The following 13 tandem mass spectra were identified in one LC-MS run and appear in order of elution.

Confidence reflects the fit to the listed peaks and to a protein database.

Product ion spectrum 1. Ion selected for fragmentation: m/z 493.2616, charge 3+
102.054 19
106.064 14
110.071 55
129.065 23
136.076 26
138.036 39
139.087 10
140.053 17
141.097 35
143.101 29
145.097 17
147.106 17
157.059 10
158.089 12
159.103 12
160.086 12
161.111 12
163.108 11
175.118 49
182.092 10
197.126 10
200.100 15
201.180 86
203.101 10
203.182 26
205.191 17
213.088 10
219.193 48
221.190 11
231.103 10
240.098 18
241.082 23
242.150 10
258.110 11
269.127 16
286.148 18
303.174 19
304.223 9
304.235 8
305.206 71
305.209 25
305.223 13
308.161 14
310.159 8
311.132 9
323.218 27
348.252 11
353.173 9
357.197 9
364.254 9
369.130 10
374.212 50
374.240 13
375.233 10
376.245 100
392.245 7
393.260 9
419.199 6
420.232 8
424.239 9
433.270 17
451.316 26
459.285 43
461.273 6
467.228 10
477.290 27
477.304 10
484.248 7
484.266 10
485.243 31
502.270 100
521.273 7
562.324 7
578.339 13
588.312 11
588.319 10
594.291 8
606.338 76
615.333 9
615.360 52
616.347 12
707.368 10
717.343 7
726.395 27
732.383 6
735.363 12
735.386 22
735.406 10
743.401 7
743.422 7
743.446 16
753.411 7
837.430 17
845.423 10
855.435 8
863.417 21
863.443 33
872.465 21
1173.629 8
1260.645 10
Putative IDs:
1) [+304.2054]-ATEEQIQAQR - high
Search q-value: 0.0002; Measured neutral mass: 1476.763 Da
Marked peaks: b1+ 376.245, y4+ 502.270, b3+ 606.338, y5+ 615.360, y3+ 374.212, y1+ 175.118, b2-H2O+ 459.285, b5+ 863.443, y4-NH3+ 485.243, y6-NH3+ 726.395, b4+ 735.386, y7+ 872.465, immonium E 102.054, y2+ 303.174, y2-NH3+ 286.148, a3+ 578.339, a1+ 348.252, b2+ 477.304, y4-H2O+ 484.266, b3-H2O+ 588.319, b5-H2O+ 845.423, y7-NH3+ 855.435, y6+ 743.422

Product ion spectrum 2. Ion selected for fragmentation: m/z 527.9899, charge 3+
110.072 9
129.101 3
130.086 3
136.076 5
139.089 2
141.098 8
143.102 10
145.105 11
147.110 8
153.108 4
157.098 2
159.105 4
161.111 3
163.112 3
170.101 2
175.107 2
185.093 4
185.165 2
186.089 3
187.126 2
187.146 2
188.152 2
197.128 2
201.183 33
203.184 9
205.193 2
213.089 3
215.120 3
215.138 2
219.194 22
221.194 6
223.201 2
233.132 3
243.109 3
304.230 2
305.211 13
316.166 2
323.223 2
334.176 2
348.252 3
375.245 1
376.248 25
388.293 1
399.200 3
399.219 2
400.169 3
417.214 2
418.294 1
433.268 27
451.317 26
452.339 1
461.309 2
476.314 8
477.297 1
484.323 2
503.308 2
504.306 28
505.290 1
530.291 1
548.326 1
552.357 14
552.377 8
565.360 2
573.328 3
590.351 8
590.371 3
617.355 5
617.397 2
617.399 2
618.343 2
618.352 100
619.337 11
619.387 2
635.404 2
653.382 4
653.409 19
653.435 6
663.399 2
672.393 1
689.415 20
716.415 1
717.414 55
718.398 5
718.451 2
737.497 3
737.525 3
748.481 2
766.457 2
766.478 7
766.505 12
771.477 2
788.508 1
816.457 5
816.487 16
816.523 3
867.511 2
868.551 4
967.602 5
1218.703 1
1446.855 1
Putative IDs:
1) [+304.2054]-AGANVVLTTK[+304.2054] - high
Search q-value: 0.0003; Protein match: T-complex protein 1 subunit alpha (DS421_19g665180, A0A6B9VD42); Residues: 36-45; Organism: Arachis hypogaea; Measured neutral mass: 1580.948 Da
Marked peaks: b4+ 618.352, b5+ 717.414, b3+ 504.306, b2+ 433.268, y1+ 451.317, b1+ 376.248, y3+ 653.409, b6+ 816.487, y2+ 552.357, tag ion 305.211, y4+ 766.505, a3+ 476.314, a4+ 590.351, a1+ 348.252, internal GAN 243.109, internal LT 215.138, y3-H2O+ 635.404, internal LT-H2O 197.128, y4-H2O+ 748.481, y4-NH3++ 375.245

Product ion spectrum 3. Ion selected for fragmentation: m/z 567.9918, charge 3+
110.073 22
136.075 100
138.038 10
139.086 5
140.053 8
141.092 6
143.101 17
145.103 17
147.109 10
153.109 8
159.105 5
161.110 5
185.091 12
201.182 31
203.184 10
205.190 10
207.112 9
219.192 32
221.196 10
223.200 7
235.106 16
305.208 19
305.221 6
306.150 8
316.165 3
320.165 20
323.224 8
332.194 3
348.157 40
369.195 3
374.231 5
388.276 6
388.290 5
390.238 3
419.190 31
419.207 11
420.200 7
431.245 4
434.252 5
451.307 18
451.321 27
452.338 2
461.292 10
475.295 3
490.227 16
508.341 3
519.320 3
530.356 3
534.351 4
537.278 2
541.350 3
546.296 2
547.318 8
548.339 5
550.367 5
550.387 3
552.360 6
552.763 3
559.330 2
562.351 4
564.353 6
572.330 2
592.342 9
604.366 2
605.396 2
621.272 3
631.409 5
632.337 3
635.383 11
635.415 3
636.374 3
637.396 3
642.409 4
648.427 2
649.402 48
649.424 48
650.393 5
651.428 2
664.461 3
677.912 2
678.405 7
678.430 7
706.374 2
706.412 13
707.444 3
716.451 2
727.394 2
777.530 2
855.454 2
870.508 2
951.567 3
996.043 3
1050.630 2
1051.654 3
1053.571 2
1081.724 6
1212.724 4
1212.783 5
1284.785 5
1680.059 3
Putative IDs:
1) [+42.0106]-AAYAAMK[+304.2054]PTK[+304.2054] - high
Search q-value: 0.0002; Protein match: Small ribosomal subunit protein uS10 domain-containing protein (Ahy_A02g009160, A0A445EG00); Residues: 2-11; Organism: Arachis hypogaea; Measured neutral mass: 1700.954 Da
Marked peaks: immonium Y 136.075, y3+ 649.424, b3+ 348.157, b4+ 419.190, y1+ 451.321, a3+ 320.165, b5+ 490.227, b2+ 185.091, internal AMK[+304.2054] 635.383, y4+ 1081.724, y2+ 552.360, y3-H2O+ 631.409, y5+ 1212.783, y6++ 642.409, y2-H2O+ 534.351, b6+ 621.272, b7+ 1053.571, y7++ 677.912

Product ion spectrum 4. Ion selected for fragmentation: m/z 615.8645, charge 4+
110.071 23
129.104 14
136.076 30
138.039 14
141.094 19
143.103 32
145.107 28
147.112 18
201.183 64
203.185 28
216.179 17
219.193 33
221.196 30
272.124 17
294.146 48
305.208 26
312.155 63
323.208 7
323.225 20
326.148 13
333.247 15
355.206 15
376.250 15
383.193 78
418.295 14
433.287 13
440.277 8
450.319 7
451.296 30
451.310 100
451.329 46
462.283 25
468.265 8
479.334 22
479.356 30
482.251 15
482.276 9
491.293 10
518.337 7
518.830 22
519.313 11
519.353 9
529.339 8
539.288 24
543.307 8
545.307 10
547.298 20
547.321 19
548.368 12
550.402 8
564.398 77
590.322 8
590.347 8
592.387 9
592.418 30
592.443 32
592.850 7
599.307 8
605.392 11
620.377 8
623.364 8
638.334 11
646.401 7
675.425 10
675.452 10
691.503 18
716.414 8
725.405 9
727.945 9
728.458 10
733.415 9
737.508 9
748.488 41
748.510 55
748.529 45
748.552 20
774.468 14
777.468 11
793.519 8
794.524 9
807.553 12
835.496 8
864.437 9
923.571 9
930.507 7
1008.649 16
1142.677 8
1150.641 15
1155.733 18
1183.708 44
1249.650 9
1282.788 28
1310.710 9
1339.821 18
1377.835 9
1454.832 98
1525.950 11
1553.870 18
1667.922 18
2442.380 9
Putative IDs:
1) [+304.2054]-K[+304.2054]GELFVGDVNTQLK[+304.2054] - high
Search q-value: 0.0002; Measured neutral mass: 2459.429 Da
Marked peaks: y1+ 451.310, b8+ 1454.832, y2+ 564.398, b5+ 1183.708, b6+ 1282.788, tag ion 305.208, b3++ 462.283, b4++ 518.830, a5+ 1155.733, b7+ 1339.821, b10+ 1667.922, internal VGD 272.124, b9++ 777.468, y3-NH3+ 675.425, b1+ 737.508, b3+ 923.571, b2+ 794.524, y4+ 793.519

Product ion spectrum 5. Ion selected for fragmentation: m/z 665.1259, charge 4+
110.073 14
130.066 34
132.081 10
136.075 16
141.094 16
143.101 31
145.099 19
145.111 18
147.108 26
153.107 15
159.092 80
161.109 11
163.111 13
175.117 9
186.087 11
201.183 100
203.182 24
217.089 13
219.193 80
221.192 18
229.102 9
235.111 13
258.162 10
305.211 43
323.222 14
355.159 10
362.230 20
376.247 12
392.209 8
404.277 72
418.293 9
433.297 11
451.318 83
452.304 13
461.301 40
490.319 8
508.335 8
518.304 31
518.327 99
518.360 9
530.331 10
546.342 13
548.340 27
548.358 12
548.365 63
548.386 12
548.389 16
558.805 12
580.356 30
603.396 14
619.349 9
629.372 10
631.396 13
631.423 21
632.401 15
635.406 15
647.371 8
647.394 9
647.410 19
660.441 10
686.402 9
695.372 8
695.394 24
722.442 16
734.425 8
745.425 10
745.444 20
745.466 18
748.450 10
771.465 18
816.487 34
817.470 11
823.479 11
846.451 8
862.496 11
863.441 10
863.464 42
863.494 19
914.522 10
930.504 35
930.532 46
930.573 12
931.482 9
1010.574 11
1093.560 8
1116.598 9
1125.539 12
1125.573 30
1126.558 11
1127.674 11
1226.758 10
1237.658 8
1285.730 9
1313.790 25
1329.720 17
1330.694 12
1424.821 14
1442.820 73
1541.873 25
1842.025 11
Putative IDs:
1) [+304.2054]-VNINANWVESVK[+304.2054]DEK[+304.2054] - high
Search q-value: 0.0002; Protein match: Aminopeptidase (Ahy_A07g033251, A0A445C8Y0); Residues: 874-888; Organism: Arachis hypogaea; Measured neutral mass: 2656.474 Da
Marked peaks: b2+ 518.327, y1+ 451.318, immonium W 159.092, y7+ 1442.820, b1+ 404.277, b6+ 930.532, tag ion 305.211, b5+ 816.487, y2+ 580.356, y8+ 1541.873, y6+ 1313.790, y3+ 695.394, b4+ 745.444, y8++ 771.465, y7-H2O+ 1424.821, b3+ 631.396, y10+ 1842.025, y4+ 1127.674, y5+ 1226.758, internal ESVK[+304.2054] 748.450, b7+ 1116.598, a2+ 490.319

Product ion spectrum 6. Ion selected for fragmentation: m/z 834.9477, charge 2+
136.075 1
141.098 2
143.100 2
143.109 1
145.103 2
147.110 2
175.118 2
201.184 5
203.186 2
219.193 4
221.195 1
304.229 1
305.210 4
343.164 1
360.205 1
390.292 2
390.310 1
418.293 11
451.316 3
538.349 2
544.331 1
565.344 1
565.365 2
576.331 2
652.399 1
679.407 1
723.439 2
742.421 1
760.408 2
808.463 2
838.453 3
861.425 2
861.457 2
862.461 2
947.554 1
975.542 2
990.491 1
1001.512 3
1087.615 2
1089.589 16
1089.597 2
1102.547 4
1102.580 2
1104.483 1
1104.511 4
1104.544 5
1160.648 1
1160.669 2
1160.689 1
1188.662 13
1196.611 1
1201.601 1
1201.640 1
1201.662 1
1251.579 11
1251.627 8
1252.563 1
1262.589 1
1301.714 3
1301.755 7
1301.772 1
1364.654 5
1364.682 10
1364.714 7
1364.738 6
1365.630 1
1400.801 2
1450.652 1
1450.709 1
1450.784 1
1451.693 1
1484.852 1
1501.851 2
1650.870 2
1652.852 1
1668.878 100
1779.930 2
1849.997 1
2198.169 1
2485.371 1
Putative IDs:
1) [+304.2054]-LFNETSEALGGAR - fairly high
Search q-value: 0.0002; Measured neutral mass: 1667.881 Da
Marked peaks: y12+ 1251.579, b1+ 418.293, y11+ 1104.544, b2+ 565.365, y1+ 175.118, y9+ iso1 862.461, y9+ 861.457, b4+ 808.463, y8+ 760.408, y4+ 360.205, b3+ 679.407, y10+ 990.491, b8+ 1196.611
Probably mixed in: [+304.2054]-RDGQTLNVLVTYDANSK[+304.2054] (3+), giving y1+ 451.316, y2+ 538.349, y3+ 652.399, b7+ 1089.597, b8+ 1188.662, y8+ 1201.640, b9+ 1301.755

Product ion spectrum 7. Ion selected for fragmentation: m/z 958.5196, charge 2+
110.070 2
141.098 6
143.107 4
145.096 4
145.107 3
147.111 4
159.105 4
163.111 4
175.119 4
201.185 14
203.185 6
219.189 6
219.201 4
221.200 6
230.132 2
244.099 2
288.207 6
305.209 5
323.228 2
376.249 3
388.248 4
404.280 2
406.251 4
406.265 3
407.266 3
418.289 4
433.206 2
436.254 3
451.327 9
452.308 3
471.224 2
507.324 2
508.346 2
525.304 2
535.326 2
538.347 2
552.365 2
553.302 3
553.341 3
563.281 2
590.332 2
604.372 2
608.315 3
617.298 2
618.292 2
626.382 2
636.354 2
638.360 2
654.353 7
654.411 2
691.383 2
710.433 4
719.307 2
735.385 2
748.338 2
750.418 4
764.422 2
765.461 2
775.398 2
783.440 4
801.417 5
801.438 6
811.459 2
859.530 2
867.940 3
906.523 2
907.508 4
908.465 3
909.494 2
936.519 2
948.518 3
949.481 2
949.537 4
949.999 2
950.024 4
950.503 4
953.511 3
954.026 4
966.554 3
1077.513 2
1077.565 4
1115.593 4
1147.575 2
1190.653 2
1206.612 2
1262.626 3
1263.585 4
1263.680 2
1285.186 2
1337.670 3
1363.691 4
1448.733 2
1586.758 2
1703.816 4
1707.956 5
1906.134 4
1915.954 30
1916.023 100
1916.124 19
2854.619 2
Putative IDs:
1) [+304.2054]-TFTFFEEGTTK[+304.2054] - fairly high
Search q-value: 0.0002; Protein match: NAP1-related protein (Ahy_A04g017664, A0A445DBR4); Residues: 139-149; Organism: Arachis hypogaea; Measured neutral mass: 1915.025 Da
Marked peaks: precursor+ 1916.023, y1+ 451.327, b4+ 801.438, b4-H2O+ 783.440, b6+ 1077.565, y4+ 710.433, y7+ 1115.593, y9+ 1363.691, y6-H2O+ 950.503, b5+ 948.518, b1+ 406.265, b3-H2O+ 636.354, b7+ 1206.612, precursor-NH3++ 949.999, b2-H2O+ 535.326, a3+ 626.382, y2+ 552.365

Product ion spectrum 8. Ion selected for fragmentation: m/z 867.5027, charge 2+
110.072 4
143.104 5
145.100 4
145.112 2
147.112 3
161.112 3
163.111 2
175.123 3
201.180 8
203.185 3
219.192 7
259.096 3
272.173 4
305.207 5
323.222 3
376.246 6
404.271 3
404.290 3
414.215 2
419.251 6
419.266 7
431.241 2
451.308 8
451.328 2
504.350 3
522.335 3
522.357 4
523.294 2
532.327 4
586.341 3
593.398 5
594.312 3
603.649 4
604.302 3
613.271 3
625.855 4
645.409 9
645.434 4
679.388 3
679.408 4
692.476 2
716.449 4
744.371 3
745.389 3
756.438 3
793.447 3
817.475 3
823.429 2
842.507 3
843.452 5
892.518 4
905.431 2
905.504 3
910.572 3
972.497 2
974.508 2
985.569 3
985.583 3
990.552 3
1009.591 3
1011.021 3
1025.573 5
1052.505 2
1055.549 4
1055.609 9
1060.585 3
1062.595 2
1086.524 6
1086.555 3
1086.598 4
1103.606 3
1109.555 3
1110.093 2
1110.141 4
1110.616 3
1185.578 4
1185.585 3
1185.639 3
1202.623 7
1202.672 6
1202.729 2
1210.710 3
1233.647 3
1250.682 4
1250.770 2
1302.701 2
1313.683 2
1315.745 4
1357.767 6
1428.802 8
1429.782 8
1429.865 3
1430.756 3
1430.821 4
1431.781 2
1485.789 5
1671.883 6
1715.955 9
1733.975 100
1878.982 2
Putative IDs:
1) [+304.2054]-NLFGGVVALQGAQR - fairly high
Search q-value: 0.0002; Measured neutral mass: 1732.991 Da
Marked peaks: y11+ 1055.609, b1+ 419.251, y12+ 1202.672, b3+ 679.408, y13+ 1315.745, b6+ 892.518, a2+ 504.350, b5+ 793.447, y12-NH3+ 1185.639, y4+ 431.241, y4-NH3+ 414.215

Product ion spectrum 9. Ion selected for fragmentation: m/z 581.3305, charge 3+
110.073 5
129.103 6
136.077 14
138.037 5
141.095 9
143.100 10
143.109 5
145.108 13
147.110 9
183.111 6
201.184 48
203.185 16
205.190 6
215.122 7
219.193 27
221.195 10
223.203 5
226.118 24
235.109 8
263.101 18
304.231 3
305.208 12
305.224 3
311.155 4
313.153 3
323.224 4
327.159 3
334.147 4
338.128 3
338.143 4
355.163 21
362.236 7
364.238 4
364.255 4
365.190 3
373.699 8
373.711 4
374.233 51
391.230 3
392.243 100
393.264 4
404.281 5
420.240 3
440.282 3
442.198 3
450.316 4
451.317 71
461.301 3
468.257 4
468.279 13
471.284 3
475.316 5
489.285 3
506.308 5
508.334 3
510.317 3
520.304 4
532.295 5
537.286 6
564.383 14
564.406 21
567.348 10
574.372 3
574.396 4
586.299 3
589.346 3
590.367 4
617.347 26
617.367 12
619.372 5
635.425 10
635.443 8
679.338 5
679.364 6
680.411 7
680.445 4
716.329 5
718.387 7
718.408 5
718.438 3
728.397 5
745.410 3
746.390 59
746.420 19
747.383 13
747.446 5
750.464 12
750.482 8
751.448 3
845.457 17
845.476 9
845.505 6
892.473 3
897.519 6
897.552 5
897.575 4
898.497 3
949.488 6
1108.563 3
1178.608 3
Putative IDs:
1) [+304.2054]-SPQEVFDALK[+304.2054] - high
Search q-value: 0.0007; Measured neutral mass: 1740.970 Da
Marked peaks: b1+ 392.243, y1+ 451.317, b4+ 746.390, b3+ 617.347, internal PQE 355.163, y2+ 564.406, y4+ 750.464, b5+ 845.476, y3+ 635.443, y5+ 897.519, b4-H2O+ 728.397, a1+ 364.255, b2-H2O+ 471.284, b8+ 1178.608, a2+ 461.301

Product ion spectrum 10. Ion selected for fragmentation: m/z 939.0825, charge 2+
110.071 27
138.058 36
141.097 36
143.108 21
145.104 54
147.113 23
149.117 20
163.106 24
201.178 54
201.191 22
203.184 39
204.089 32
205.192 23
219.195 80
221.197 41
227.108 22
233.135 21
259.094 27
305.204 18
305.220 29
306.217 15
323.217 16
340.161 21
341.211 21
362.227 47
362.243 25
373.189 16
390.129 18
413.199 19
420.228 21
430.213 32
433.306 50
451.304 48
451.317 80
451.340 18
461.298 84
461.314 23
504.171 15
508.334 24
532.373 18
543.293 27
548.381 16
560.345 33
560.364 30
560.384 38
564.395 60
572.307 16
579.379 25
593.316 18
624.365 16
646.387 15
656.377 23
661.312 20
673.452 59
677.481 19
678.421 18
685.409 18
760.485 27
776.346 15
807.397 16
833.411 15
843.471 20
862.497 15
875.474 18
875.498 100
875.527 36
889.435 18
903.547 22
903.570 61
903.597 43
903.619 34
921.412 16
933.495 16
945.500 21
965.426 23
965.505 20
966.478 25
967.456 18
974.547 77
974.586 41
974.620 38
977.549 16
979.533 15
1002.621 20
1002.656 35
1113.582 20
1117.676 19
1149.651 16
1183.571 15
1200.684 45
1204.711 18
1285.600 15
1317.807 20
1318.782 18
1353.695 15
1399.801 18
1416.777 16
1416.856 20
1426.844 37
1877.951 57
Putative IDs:
1) [+304.2054]-GVVLSDVPEILK[+304.2054] - high
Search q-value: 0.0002; Measured neutral mass: 1876.150 Da
Marked peaks: b2+ 461.298, y1+ 451.317, y5+ 903.570, y2+ 564.395, b4+ 673.452, a2+ 433.306, b1+ 362.227, b9+ 1200.684, b7+ 974.586, b11+ 1426.844, b6+ 875.527, y6+ 1002.656, b3+ 560.364, b5+ 760.485, y9+ 1317.807, y10+ 1416.856, y7+ 1117.676, y3+ 677.481, a3+ 532.373, y8+ 1204.711

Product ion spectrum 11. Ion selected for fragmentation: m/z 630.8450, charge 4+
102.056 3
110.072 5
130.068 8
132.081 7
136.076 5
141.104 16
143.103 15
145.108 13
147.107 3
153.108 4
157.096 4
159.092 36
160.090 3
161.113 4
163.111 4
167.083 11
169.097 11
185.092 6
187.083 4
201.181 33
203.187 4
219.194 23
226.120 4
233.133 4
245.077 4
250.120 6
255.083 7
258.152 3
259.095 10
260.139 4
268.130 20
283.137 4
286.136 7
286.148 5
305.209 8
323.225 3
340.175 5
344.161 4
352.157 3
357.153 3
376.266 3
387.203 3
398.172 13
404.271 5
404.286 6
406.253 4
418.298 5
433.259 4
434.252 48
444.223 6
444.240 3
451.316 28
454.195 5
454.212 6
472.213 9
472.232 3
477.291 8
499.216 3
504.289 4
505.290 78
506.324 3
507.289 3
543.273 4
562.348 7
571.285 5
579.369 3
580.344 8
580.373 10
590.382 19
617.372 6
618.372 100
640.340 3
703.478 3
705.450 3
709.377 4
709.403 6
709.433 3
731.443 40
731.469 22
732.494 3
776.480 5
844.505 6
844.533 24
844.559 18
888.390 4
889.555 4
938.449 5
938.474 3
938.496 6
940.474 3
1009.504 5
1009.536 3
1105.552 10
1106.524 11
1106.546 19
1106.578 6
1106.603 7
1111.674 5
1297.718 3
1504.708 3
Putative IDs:
1) [+304.2054]-EAIILPSTWVPAGGDEEK[+304.2054] - high
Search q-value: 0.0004; Protein match: Cupin type-1 domain-containing protein (Ahy_A03g016839, A0A445E4H2); Residues: 467-484; Organism: Arachis hypogaea; Measured neutral mass: 2519.351 Da
Marked peaks: b3+ 618.372, b2+ 505.290, b1+ 434.252, immonium W 159.092, y1+ 451.316, b5+ 844.533, b4+ 731.469, internal PST-H2O 268.130, a3+ 590.382, internal PA 169.097, tag ion 305.209, a2+ 477.291, internal PST 286.136, y2-H2O+ 562.348, internal PS 185.092, y8+ 1106.578, y3+ 709.403, b8-H2O+ 1111.674, y7+ 1009.504, internal PSTWV 571.285, internal PAG 226.120, a1+ 406.253, internal PS-CO 157.096, internal PAGG 283.137, internal DE 245.077, immonium E 102.056, y6+ 938.474, internal TWV 387.203

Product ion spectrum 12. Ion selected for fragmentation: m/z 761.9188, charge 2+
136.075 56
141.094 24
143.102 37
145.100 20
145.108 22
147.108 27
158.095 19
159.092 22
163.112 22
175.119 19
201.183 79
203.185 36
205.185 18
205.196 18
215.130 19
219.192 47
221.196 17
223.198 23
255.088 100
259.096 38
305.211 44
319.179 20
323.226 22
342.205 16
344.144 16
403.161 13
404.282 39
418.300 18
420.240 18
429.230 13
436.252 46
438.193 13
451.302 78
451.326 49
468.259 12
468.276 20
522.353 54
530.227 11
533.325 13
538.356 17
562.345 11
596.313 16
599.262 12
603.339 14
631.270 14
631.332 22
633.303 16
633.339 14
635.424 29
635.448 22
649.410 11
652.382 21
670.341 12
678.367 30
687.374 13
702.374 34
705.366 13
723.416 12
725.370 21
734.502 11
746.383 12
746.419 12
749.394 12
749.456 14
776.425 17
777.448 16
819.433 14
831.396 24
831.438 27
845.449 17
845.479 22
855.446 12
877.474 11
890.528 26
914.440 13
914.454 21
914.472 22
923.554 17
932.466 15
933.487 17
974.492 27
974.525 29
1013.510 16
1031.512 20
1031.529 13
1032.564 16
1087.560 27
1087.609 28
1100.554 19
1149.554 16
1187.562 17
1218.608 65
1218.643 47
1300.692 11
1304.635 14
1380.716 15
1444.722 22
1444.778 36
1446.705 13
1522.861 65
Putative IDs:
1) [+304.2054]-MLEVIWQGSR - fairly high
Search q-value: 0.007; Protein match: Alpha-mannosidase (Ahy_A06g029472, A0A445CTG4); Residues: 209-218; Organism: Arachis hypogaea; Measured neutral mass: 1521.823 Da
Marked peaks: b1+ 436.252, tag ion 305.211, b3+ 678.367, y9+ 1087.609, y8+ 974.492, b5+ 890.528, immonium W 159.092, y1-NH3+ 158.095, y1+ 175.119, y7+ 845.449, y5+ 633.303, b4+ 777.448, y6+ 746.383

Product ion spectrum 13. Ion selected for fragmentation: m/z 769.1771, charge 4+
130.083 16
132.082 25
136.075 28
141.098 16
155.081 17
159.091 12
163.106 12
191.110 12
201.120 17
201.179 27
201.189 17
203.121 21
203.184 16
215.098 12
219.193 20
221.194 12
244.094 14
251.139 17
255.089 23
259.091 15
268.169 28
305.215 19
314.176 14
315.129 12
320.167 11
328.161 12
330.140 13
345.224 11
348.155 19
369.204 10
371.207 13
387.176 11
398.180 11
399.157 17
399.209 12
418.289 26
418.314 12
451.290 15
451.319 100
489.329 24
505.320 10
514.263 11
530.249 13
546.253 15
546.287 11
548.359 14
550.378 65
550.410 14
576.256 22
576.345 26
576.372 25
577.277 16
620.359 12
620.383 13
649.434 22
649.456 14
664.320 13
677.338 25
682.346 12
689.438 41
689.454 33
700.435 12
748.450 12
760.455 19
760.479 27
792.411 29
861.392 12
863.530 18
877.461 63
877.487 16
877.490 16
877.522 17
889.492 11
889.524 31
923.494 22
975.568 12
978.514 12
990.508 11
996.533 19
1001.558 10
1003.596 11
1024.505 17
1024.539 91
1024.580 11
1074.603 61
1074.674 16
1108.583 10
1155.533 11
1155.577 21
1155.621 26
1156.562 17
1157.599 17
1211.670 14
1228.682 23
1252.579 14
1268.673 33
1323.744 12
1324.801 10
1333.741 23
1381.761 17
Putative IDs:
1) [+304.2054]-LSAIAENAPGLMFMPSYIDVVVK[+304.2054] - high
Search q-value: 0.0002; Measured neutral mass: 3072.679 Da
Marked peaks: y1+ 451.319, y2+ 550.378, b8+ 1074.603, b4+ 689.454, b6+ 889.524, immonium Y 136.075, b5+ 760.479, b1+ 418.289, b3+ 576.372, b10+ 1228.682, y13++ 923.494, internal PSY 348.155, y5+ 863.530, y18++ 1157.599, b10-NH3+ 1211.670, y3+ 649.456, a3+ 548.359, internal PSY-H2O 330.140, internal AEN 315.129, b11-H2O+ 1323.744, b2+ 505.320

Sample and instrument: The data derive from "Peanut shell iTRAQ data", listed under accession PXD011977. The sample originates from Arachis hypogaea. Conditions of this sample: run type: fraction series; material: shell; extract: high-pH reversed-phase peptide fraction; itraq channels: mixed treatment conditions. Proteins were subjected to digestion with trypsin. MS used: TripleTOF 5600.